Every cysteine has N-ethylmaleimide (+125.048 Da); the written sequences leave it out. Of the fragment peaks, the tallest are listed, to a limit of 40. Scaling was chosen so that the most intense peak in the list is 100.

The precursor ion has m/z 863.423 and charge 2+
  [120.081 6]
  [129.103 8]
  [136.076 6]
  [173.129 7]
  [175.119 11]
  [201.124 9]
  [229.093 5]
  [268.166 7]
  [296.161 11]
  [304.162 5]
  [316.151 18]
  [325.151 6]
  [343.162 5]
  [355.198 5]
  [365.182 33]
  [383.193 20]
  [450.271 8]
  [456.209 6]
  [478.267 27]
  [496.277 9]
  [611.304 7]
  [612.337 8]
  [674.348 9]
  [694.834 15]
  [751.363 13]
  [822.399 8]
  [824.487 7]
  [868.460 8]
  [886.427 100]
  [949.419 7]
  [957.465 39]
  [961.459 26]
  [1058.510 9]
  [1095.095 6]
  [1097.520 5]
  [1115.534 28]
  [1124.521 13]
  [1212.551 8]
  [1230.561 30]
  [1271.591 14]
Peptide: [Gln->pyro-Glu]-QAISLDGTAPDQELER
Probability correct: 99%
PTMs: cyclisation to pyroglutamate on the N-terminus
Monoisotopic mass: 1724.8217 Da
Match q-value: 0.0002
Protein: RE66761p (Tom70, Q8MT29)
Protein positions: 58-73
Taxon: Drosophila melanogaster
Neutral mass: 1724.831 Da
Labelled peaks: 173.129 [internal IS-CO], 175.119 [y1], 201.124 [internal IS], 268.166 [a3], 296.161 [b3], 304.162 [y2], 316.151 [internal SLD], 355.198 [a4], 365.182 [b4-H2O], 383.193 [b4], 478.267 [b5-H2O], 496.277 [b5], 611.304 [b6], 674.348 [y5], 751.363 [b8-H2O], 822.399 [b9-H2O], 886.427 [y7], 957.465 [y8], 1058.510 [y9], 1097.520 [y10-H2O], 1115.534 [y10], 1212.551 [y11-H2O], 1230.561 [y11]

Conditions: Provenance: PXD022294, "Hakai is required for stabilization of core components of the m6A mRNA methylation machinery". The sample was prepared from Drosophila melanogaster. Proteins were subjected to digestion with trypsin. Mass spectrometer: Q Exactive Plus. Fragmentation method: HCD.